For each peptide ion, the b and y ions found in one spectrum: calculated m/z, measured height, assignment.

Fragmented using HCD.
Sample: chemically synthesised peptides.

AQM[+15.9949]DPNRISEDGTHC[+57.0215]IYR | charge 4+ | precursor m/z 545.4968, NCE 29
(175.119, 0.03) [y1+]
(200.103, 0.18) [b2+]
(338.182, 0.02) [y2+]
(347.138, 0.01) [b3+]
(374.682, 0.10) [y5++]
(415.185, 0.01) [b7++]
(425.205, 0.02) [y6++]
(451.266, 0.03) [y3+]
(453.716, 0.17) [y7++]
(462.165, 0.05) [b4+]
(471.727, 0.01) [b8++]
(502.909, 0.02) [y12+++]
(511.230, 0.07) [y8++]
(540.923, 0.01) [y13+++]
(573.274, 0.71) [y14+++]
(575.751, 0.03) [y9++]
(611.297, 0.13) [y4+]
(611.616, 0.25) [y15+++]
(619.267, 0.07) [y10++]
(637.278, 0.01) [b11++]
(660.628, 1.00) [y16+++]
(675.809, 0.03) [y11++]
(703.314, 0.06) [y17+++]
(716.312, 0.01) [b13++]
(748.356, 0.04) [y5+]
(859.407, 0.06) [y14++]
(906.425, 0.01) [y7+]
(916.921, 0.01) [y15++]

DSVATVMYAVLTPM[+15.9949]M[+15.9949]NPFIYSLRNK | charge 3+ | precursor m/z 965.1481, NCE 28
(302.135, 0.26) [b3+]
(373.172, 0.20) [b4+]
(474.219, 0.19) [b5+]
(573.288, 0.22) [b6+]
(617.373, 0.23) [y5+]
(780.436, 0.35) [y6+]
(821.908, 1.00) [y13++]
(872.431, 0.90) [y14++]
(893.520, 0.14) [y7+]
(928.974, 0.50) [y15++]
(978.508, 0.26) [y16++]
(1014.026, 0.21) [y17++]
(1095.558, 0.47) [y18++]
(1137.641, 0.18) [y9+]
(1161.078, 0.91) [y19++]
(1210.612, 0.31) [y20++]
(1296.655, 0.39) [y22++]
(1642.808, 0.27) [y13+]

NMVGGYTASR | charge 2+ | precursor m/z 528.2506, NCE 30
(175.119, 0.02) [y1+]
(246.091, 0.45) [b2+]
(262.151, 0.01) [y2+]
(299.153, 0.01) [y5++]
(333.188, 0.02) [y3+]
(345.159, 0.25) [b3+]
(402.181, 0.01) [b4+]
(405.709, 0.02) [y8++]
(434.236, 0.06) [y4+]
(459.202, 0.01) [b5+]
(471.229, 0.01) [y9++]
(597.299, 0.03) [y5+]
(654.321, 0.11) [y6+]
(711.342, 1.00) [y7+]
(810.410, 0.64) [y8+]
(941.451, 0.01) [y9+]

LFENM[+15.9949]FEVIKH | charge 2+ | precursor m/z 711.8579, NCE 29
(156.077, 1.00) [y1+]
(261.160, 0.39) [b2+]
(284.172, 0.30) [y2+]
(390.202, 0.08) [b3+]
(397.256, 0.15) [y3+]
(460.239, 0.03) [y7++]
(496.324, 0.12) [y4+]
(504.245, 0.02) [b4+]
(517.260, 0.10) [y8++]
(581.782, 0.21) [y9++]
(625.367, 0.09) [y5+]
(651.281, 0.04) [b5+]
(655.316, 0.38) [y10++]
(772.435, 0.16) [y6+]
(919.471, 0.09) [y7+]
(927.392, 0.03) [b7+]
(1026.460, 0.08) [b8+]
(1033.514, 0.20) [y8+]
(1139.544, 0.03) [b9+]
(1162.556, 0.25) [y9+]
(1309.625, 0.04) [y10+]

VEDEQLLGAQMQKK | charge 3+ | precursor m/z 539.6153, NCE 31
(147.113, 0.11) [y1+]
(229.118, 0.35) [b2+]
(275.208, 0.09) [y2+]
(344.145, 0.07) [b3+]
(395.716, 0.11) [y7++]
(403.266, 0.05) [y3+]
(452.258, 0.12) [y8++]
(473.188, 0.02) [b4+]
(508.800, 0.07) [y9++]
(534.307, 0.11) [y4+]
(572.829, 0.09) [y10++]
(601.246, 0.08) [b5+]
(637.350, 0.14) [y11++]
(662.365, 0.13) [y5+]
(694.864, 0.71) [y12++]
(714.330, 0.09) [b6+]
(733.403, 0.12) [y6+]
(759.385, 0.60) [y13++]
(790.424, 1.00) [y7+]
(903.508, 0.53) [y8+]
(1016.592, 0.20) [y9+]
(1144.651, 0.02) [y10+]

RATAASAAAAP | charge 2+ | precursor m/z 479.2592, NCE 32
(116.071, 1.00) [y1+]
(187.108, 0.26) [y2+]
(258.145, 0.01) [y3+]
(279.653, 0.01) [b6++]
(315.172, 0.26) [b7++]
(350.690, 0.50) [b8++]
(386.209, 0.07) [b9++]
(471.267, 0.03) [b5+]
(558.288, 0.06) [y7+]
(558.299, 0.06) [b6+]
(629.325, 0.43) [y8+]
(629.337, 0.43) [b7+]
(700.374, 0.57) [b8+]
(771.411, 0.58) [b9+]
(842.448, 0.66) [b10+]

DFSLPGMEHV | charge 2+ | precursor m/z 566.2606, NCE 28
(118.086, 0.01) [y1+]
(255.145, 0.08) [y2+]
(263.103, 0.20) [b2+]
(335.155, 0.13) [y6++]
(350.135, 0.24) [b3+]
(384.188, 0.03) [y3+]
(391.697, 0.01) [y7++]
(515.228, 0.02) [y4+]
(572.250, 0.04) [y5+]
(669.302, 1.00) [y6+]
(782.387, 0.07) [y7+]
(869.419, 0.21) [y8+]

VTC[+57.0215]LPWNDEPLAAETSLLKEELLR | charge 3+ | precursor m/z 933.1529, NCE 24
(175.119, 0.01) [y1+]
(201.123, 0.02) [b2+]
(288.203, 0.01) [y2+]
(361.154, 0.20) [b3+]
(401.287, 0.01) [y3+]
(474.238, 0.15) [b4+]
(530.330, 0.01) [y4+]
(571.291, 0.01) [b5+]
(601.361, 0.01) [y10++]
(659.372, 0.01) [y5+]
(665.882, 0.01) [y11++]
(701.401, 0.01) [y12++]
(736.920, 0.01) [y13++]
(757.370, 0.01) [b6+]
(787.467, 0.01) [y6+]
(841.988, 0.04) [y15++]
(871.413, 0.01) [b7+]
(900.551, 0.01) [y7+]
(906.509, 0.03) [y16++]
(964.023, 0.04) [y17++]
(986.440, 0.01) [b8+]
(1021.044, 0.07) [y18++]
(1100.667, 0.01) [y9+]
(1114.084, 0.05) [y19++]
(1115.483, 0.01) [b9+]
(1134.564, 0.01) [b20++]
(1162.610, 1.00) [y20++]
(1201.715, 0.01) [y10+]
(1219.152, 0.06) [y21++]
(1299.168, 0.03) [y22++]
(1330.758, 0.01) [y11+]
(1401.795, 0.01) [y12+]
(1472.832, 0.01) [y13+]
(1682.969, 0.01) [y15+]
(1812.011, 0.01) [y16+]

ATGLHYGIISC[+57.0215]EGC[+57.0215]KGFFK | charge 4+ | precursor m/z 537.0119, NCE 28
(147.113, 0.12) [y1+]
(173.092, 0.20) [b2+]
(221.128, 0.04) [y3++]
(294.181, 0.05) [y2+]
(422.213, 0.04) [y7++]
(444.874, 0.04) [y11+++]
(480.257, 0.03) [b5+]
(486.734, 0.02) [y8++]
(498.271, 0.06) [y4+]
(566.749, 0.09) [y9++]
(601.617, 0.35) [y15+++]
(610.265, 0.38) [y10++]
(639.311, 0.06) [y16+++]
(658.318, 1.00) [y17+++]
(666.807, 0.22) [y11++]
(692.001, 0.66) [y18+++]
(700.341, 0.06) [b7+]
(723.349, 0.04) [y12++]
(751.860, 0.25) [y13++]
(786.397, 0.03) [y6+]
(813.425, 0.11) [b8+]
(833.392, 0.22) [y14++]
(843.418, 0.09) [y7+]
(901.921, 0.05) [y15++]
(972.461, 0.04) [y8+]
(1132.491, 0.02) [y9+]
(1219.523, 0.05) [y10+]

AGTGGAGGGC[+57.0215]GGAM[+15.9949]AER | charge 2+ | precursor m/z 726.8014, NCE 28
(129.066, 0.01) [b2+]
(175.119, 0.14) [y1+]
(230.114, 0.05) [b3+]
(287.135, 0.06) [b4+]
(304.162, 0.08) [y2+]
(344.156, 0.10) [b5+]
(375.199, 0.15) [y3+]
(415.194, 0.15) [b6+]
(434.176, 0.02) [y8++]
(472.215, 0.04) [b7+]
(491.197, 0.02) [y10++]
(519.708, 0.09) [y11++]
(522.234, 0.11) [y4+]
(529.237, 0.02) [b8+]
(555.227, 0.10) [y12++]
(583.737, 0.18) [y13++]
(586.258, 0.03) [b9+]
(593.271, 0.06) [y5+]
(612.248, 0.34) [y14++]
(650.293, 0.11) [y6+]
(662.772, 0.33) [y15++]
(691.283, 0.14) [y16++]
(707.314, 0.34) [y7+]
(746.289, 0.04) [b10+]
(803.310, 0.05) [b11+]
(867.345, 0.19) [y8+]
(924.366, 0.32) [y9+]
(931.369, 0.02) [b13+]
(981.388, 0.42) [y10+]
(1038.409, 1.00) [y11+]
(1078.404, 0.02) [b14+]
(1109.446, 0.22) [y12+]
(1149.441, 0.02) [b15+]
(1166.468, 0.17) [y13+]
(1223.489, 0.09) [y14+]
(1278.484, 0.03) [b16+]